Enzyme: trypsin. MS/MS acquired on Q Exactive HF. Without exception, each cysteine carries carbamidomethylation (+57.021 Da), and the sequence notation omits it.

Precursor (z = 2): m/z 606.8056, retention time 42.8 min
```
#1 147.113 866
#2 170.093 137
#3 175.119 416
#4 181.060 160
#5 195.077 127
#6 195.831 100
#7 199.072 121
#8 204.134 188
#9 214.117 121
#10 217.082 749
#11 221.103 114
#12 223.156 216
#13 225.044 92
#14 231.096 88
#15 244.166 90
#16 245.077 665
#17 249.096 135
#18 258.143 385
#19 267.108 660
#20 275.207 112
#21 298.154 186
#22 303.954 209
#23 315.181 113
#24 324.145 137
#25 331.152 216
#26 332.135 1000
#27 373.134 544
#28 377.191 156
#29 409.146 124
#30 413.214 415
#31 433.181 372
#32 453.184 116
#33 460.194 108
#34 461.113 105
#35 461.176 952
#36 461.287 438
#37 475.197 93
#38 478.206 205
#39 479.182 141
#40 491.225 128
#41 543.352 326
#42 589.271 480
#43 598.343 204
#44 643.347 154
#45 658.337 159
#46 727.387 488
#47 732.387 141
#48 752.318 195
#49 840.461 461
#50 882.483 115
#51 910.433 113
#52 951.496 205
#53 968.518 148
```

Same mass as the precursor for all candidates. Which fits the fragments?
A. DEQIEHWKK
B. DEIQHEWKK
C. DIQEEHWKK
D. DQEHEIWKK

A
Matched b and y ions stand at 10 for A, 7 for B, 6 for C and 6 for D.

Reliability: 99%
Assignments:
147.113 → y1
217.082 → a2
245.077 → b2
373.134 → b3
727.387 → y5
840.461 → y6
461.287 → y3
951.496 → y7-NH3
598.343 → y4
752.318 → b6
968.518 → y7
453.184 → internal EHW
275.207 → y2